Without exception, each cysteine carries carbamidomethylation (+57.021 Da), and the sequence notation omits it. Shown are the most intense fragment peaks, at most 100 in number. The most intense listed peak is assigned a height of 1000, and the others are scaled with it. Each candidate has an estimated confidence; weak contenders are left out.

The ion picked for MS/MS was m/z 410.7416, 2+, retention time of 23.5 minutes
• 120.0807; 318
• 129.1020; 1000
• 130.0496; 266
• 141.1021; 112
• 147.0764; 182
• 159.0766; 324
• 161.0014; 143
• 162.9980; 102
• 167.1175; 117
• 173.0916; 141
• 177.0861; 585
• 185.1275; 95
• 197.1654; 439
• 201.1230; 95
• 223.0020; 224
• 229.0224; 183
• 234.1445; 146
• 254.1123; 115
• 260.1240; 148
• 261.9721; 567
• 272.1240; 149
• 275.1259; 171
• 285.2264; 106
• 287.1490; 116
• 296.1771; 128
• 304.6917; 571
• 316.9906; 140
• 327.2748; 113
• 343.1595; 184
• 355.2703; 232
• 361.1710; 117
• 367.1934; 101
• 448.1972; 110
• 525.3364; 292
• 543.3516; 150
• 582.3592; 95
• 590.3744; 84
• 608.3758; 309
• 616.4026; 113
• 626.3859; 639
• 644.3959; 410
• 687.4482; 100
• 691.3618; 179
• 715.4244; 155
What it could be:
#1 KIISTTAS [0.95]
Chemical formula: C35H65N9O13
Monoisotopic mass: 819.4702 Da
Mass error: -1.9 ppm
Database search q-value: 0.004
From protein: Vesicle-associated membrane protein-associated protein B/C (VAPB, O95292)
Species: Homo sapiens
Order not shown by the fragments: K1-I3, S4-T5
Peak labels:
159.0766 → y2-H2O
177.0861 → y2
260.1240 → y3-H2O
327.2748 → a3
355.2703 → b3
361.1710 → y4-H2O
448.1972 → y5-H2O
525.3364 → b5-H2O
543.3516 → b5
616.4026 → a6
626.3859 → b6-H2O
644.3959 → b6
715.4244 → b7

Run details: In terms of species, the sample is from Homo sapiens. Protease for the digest: Lys-N. The instrument in this experiment was Orbitrap Eclipse; ions were fragmented by HCD.